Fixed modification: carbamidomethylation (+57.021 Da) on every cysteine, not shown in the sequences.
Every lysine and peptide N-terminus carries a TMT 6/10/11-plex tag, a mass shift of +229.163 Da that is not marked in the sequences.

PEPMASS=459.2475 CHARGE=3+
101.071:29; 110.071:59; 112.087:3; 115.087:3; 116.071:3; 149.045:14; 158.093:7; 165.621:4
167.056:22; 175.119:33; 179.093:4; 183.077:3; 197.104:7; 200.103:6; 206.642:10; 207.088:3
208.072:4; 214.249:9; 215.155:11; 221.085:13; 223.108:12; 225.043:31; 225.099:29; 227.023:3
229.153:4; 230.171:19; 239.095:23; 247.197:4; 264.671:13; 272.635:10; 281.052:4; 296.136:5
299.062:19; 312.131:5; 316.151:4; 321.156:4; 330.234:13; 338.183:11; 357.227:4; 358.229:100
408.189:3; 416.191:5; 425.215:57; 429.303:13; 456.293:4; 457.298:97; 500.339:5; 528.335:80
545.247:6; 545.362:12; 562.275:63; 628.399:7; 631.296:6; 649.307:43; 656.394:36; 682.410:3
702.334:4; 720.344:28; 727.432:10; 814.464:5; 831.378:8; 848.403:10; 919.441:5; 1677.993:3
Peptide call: QVAQASHSYR
ID confidence: confident
Mods: only the fixed ones; Calculated mass: 1374.7207 Da; Matched intensity: 78%; Cleavages seen: 9 of 9; Protein match: Protein SCO2 homolog, mitochondrial (SCO2, O43819); Protein's organism: Homo sapiens; Precursor neutral mass: 1374.721 Da; Residues the ladder does not order: none
Peaks accounted for: {"175.119": "y1", "338.183": "y2", "425.215": "y3", "562.275": "y4", "649.307": "y5", "720.344": "y6", "848.403": "y7", "919.441": "y8", "358.229": "b1", "457.298": "b2", "528.335": "b3", "656.394": "b4", "727.432": "b5", "814.464": "b6", "158.093": "y1-NH3", "321.156": "y2-NH3", "408.189": "y3-NH3", "545.247": "y4-NH3", "272.635": "y4-H2O 2+", "631.296": "y5-H2O", "316.151": "y5-H2O 2+", "702.334": "y6-H2O", "831.378": "y7-NH3", "416.191": "y7-NH3 2+", "330.234": "a1", "429.303": "a2", "500.339": "a3", "628.399": "a4", "197.104": "int. SH-CO", "200.103": "int. AQ", "207.088": "int. SH-H2O", "225.099": "int. SH", "296.136": "int. ASH", "312.131": "int. SHS", "101.071": "imm Q", "110.071": "imm H", "112.087": "imm R-NH3", "230.171": "whole tag"}

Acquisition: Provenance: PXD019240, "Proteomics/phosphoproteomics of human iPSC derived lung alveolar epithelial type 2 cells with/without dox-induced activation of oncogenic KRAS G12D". Source organism: Homo sapiens. Experimental condition: strain: iPSC line with NKX2-1 GFP and SFTPC tdTomato reporters; material: iPSC-derived alveolar epithelial type 2 cells; genotype: doxycycline-inducible KRAS G12D in AAVS1; extract: whole proteome; tmt mix: doxycycline vs vehicle. Digestion: trypsin. The experiment used Q Exactive HF-X as its mass spectrometer. Fragment peaks have been charge-reduced to 1+ wherever their charge could be determined.